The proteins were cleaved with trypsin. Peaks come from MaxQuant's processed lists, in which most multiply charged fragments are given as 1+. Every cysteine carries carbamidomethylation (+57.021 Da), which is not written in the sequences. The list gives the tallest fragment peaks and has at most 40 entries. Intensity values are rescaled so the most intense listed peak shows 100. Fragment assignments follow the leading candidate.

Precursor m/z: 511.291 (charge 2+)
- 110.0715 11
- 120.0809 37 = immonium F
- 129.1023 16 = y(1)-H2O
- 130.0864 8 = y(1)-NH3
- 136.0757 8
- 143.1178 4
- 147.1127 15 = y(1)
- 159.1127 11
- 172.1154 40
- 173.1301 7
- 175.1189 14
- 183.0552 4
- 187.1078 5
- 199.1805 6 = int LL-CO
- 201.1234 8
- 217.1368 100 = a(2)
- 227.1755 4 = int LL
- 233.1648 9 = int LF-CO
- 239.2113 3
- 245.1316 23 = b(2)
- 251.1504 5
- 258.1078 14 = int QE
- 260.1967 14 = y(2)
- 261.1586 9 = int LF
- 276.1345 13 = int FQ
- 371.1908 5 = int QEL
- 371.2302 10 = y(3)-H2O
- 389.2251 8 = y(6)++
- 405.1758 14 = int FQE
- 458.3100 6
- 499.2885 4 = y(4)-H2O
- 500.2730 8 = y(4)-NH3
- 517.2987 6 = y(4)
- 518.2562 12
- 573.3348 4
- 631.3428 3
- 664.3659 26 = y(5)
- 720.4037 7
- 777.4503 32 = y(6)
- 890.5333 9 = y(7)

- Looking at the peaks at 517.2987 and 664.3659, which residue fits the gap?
  The residue matching the gap of 147.0672 is phenylalanine (F), residue mass 147.0684.

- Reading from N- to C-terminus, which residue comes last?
  Lysine (K).

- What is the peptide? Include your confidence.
  MLLFQELK (prob. 99%)

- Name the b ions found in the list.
  b2.

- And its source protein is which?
  Poly(A)-specific ribonuclease PARN isoform X1 (LOC118264646, A0A9R0E7Q0, Spodoptera frugiperda), residues 194 to 201 (not unique: other genes encoding it, 1).

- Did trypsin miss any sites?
  None.

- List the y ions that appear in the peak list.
  y1, y2, y4, y5, y6 and y7.